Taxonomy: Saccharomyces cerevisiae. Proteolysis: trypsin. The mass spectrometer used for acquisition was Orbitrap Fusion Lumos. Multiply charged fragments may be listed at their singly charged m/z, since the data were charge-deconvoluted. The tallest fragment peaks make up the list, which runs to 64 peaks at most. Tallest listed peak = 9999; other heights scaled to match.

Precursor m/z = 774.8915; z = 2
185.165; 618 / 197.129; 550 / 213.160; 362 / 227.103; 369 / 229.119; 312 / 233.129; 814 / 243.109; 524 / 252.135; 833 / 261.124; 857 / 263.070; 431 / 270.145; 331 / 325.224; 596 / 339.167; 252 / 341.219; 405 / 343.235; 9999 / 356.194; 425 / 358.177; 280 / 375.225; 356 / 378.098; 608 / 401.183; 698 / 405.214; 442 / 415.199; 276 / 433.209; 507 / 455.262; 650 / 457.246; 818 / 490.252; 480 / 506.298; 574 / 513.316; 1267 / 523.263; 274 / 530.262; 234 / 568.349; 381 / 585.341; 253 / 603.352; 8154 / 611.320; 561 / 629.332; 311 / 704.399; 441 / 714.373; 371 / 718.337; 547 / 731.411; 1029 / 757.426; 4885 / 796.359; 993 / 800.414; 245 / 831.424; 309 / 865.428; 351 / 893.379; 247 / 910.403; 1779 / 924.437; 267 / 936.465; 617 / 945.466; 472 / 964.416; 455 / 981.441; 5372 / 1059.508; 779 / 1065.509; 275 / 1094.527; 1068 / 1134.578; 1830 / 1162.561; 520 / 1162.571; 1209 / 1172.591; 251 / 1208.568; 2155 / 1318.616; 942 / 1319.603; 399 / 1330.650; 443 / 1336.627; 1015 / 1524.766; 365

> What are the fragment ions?
y4 523.263
y7 +GSE 796.359
y8 +N 910.403
y9 +A 981.441
y10 +I 1094.527
y11 +N 1208.568
y12 +Q 1336.627
b2 +VI 213.160
b3 +Q 341.219
b4 +N 455.262
b5 +I 568.349
y8-NH3 893.379
y9-NH3 964.416
y12-H2O 1318.616
y12-NH3 1319.603
a2 185.165
int. ANG 243.109
int. IQN 356.194

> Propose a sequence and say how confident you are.
VIQNIANGSENFSR, confident

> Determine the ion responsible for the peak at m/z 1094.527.
Assignment for m/z 1094.527: y10, i.e. the last 10 residues (IANGSENFSR), charge 1+.

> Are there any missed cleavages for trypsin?
No.

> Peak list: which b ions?
b2, b3, b4 and b5.

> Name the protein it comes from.
Inhibitory regulator protein IRA2 (IRA2, P19158), residues 1884 to 1897.